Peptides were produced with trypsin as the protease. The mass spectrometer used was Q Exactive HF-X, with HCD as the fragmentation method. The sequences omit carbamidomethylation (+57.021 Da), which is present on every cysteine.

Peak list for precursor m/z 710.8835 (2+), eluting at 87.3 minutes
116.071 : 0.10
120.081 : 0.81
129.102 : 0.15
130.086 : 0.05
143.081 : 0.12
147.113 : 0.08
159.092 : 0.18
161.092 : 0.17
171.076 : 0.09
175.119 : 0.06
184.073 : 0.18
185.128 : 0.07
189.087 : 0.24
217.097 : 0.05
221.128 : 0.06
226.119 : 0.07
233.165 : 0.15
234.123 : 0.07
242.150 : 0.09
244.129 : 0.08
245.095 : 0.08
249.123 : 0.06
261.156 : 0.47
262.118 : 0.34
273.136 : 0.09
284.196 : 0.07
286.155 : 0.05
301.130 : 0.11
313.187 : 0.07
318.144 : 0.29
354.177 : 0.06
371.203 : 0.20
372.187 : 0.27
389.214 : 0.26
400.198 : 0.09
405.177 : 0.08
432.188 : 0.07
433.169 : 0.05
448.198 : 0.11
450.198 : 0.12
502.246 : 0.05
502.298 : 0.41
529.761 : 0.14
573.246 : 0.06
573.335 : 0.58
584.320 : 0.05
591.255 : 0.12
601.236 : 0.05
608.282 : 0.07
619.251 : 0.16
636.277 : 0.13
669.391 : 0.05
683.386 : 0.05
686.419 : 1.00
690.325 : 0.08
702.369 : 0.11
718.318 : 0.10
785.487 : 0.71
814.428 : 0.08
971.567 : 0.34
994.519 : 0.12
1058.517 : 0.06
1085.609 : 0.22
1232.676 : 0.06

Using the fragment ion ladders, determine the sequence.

The precursor ion (m/z 710.8835, charge 2+) has a neutral mass of 1419.752 Da.

For the y series, read from the C-terminus and start from water plus a proton (19.018):
y1 147.113: +128.095 = K
y2 261.156: +114.043 = N
y3 389.214: +128.058 = Q
y4 502.298: +113.084 = L/I
y5 573.335: +71.037 = A
y6 686.419: +113.084 = L/I
y7 785.487: +99.068 = V
y8 971.567: +186.080 = W
y9 1085.609: +114.042 = N
y10 1232.676: +147.067 = F
Final y -> MH+: 188.08 = possibly S + T

b series, reading in from the N-terminus, initial value a proton (1.007):
b2 189.087: +188.080 = possibly G + M, or S + T
b4 450.198: +261.111 = possibly F + N
b5 636.277: +186.079 = W

What the steps support is (188.080 Da)FNWVLALQNK; they leave the rest open. Any L could be I.

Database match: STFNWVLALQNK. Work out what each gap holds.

ST accounts for the 188.080 gap (calc. 188.080).
The whole peptide comes to 1419.751 Da, against 1419.752 measured.

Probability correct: 0.99
Explained peaks: Imm-F (120.081), y_1-H2O (129.102), y_1-NH3 (130.086), y_1 (147.113), Imm-W (159.092), a_2 (161.092), b_2-H2O (171.076), internal LA (185.128), b_2 (189.087), internal TF-CO (221.128), internal FN-CO (234.123), internal LQ (242.150), y_2-NH3 (244.129), internal TF (249.123), y_2 (261.156), internal FN (262.118), internal NW-CO (273.136), internal VLA (284.196), internal WV (286.155), internal NW (301.130), internal ALQ (313.187), b_3-H2O (318.144), y_3-H2O (371.203), y_3-NH3 (372.187), y_3 (389.214), internal NWV (400.198), b_4-H2O (432.188), b_4-NH3 (433.169), internal FNW (448.198), b_4 (450.198), y_4 (502.298), y_5 (573.335), a_5 (608.282), b_5-NH3 (619.251), b_5 (636.277), y_6-NH3 (669.391), y_6 (686.419), precursor-NH3²⁺ (702.369), b_6-NH3 (718.318), y_7 (785.487), y_8 (971.567), y_9 (1085.609), y_10 (1232.676)